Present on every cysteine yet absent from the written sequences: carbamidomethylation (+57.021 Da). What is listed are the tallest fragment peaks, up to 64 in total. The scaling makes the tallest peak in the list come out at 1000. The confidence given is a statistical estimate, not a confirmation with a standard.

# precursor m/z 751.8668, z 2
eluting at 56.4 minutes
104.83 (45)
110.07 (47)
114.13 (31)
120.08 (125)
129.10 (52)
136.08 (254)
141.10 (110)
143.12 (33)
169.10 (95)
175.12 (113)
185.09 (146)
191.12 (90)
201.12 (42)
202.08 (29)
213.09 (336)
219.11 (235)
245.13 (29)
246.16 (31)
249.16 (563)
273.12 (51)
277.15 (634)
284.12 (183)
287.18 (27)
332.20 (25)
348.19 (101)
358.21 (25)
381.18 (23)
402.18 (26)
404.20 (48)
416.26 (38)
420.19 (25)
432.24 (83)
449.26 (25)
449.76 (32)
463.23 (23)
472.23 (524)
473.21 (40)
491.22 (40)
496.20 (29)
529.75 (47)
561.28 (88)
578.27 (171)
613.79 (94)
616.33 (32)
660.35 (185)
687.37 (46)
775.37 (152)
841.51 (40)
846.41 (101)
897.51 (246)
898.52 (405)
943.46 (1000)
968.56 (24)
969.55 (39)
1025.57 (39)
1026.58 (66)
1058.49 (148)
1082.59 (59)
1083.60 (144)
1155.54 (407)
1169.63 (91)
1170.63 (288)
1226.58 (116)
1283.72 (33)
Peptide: LYAPDPADVEWAR (99%)
Monoisotopic mass: 1501.7201 Da; Mass error: -0.7 ppm; Explained intensity: 68%; Backbone bonds with an ion: 11 of 12; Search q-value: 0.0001; Protein match: Citrate lyase (Moth_0400, Q2RLF5); Organism: Moorella thermoacetica; Neutral mass: 1501.719 Da; Residues whose order the peaks leave open: L1-Y2
Fragment ions: y8 (943.46), b2 (277.15), a2 (249.16), y8++ (472.23), y10 (1155.54), internal-PD (213.09), imm. Y (136.08), y5 (660.35), internal-APD (284.12), y10++ (578.27), y6 (775.37), y9 (1058.49), internal-PD-CO (185.09), y11 (1226.58), y1 (175.12), internal-AP-CO (141.10), b3 (348.19), y7 (846.41), internal-AP (169.10), y11++ (613.79), y4 (561.28), y3 (432.24), y9++ (529.75), y2 (246.16), internal-PDPAD (496.20), y8-H2O++ (463.23), internal-APDP (381.18)
Likely also present: FAISGGAPLAAEIQR (2+), giving b2 (219.11), b3 (332.20), y3 (416.26), y6 (687.37), y8 (897.51), y9 (968.56), y10 (1025.57), y11 (1082.59), y12 (1169.63)

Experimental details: Source organism: Moorella thermoacetica ATCC 39073. Recorded for this sample: strain: ATCC 39073; material: spores; treatment: sporulation at 55 °C; medium: meat liver agar; extract: total spore protein extract. The proteins underwent trypsin digestion. The peptide ions were fragmented by HCD; the mass spectrometer was Exactive Plus.